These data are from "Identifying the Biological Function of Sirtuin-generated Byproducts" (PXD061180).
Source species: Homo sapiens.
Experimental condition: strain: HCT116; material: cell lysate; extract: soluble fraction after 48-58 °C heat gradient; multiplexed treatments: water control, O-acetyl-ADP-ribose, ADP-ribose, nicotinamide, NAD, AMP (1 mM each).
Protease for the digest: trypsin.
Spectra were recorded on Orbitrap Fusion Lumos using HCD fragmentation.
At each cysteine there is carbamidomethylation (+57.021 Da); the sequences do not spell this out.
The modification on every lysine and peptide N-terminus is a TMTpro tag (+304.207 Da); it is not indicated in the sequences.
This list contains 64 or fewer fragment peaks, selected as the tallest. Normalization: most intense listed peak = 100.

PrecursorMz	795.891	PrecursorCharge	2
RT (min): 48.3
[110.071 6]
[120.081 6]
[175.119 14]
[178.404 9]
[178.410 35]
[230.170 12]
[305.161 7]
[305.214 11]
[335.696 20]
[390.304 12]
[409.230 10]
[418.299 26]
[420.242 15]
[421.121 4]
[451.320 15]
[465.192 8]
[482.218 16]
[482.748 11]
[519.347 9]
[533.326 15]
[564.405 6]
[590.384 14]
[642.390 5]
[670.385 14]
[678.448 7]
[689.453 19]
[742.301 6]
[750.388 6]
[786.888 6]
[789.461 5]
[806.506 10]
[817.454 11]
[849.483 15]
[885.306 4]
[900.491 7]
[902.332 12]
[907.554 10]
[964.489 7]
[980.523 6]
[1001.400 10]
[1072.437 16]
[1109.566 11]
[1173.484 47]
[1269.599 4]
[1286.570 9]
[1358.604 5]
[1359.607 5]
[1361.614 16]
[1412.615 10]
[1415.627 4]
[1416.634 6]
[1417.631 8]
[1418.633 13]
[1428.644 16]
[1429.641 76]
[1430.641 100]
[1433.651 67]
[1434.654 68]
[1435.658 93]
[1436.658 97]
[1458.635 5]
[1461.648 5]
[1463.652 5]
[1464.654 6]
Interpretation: LTAVCMECFR (confidence 0.99)
Bonds covered: 9 of 9
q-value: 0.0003
Protein's organism: Homo sapiens
Neutral mass: 1589.767 Da
Order taken from the database: none
Annotation: 175.119 [y1+ +R] | 482.218 [y3+ +CF] | 742.301 [y5+ +ME] | 902.332 [y6+ +C] | 1001.400 [y7+ +V] | 1072.437 [y8+ +A] | 1173.484 [y9+ +T] | 418.299 [b1+ +L] | 519.347 [b2+ +T] | 590.384 [b3+ +A] | 689.453 [b4+ +V] | 849.483 [b5+ +C] | 980.523 [b6+ +M] | 1109.566 [b7+ +E] | 1269.599 [b8+ +C] | 305.161 [y2-NH3+] | 465.192 [y3-NH3+] | 885.306 [y6-NH3+] | 390.304 [a1+] | 786.888 [parent-H2O++] | 421.121 [int. CME] | 120.081 [F immonium] | 305.214 [tag ion]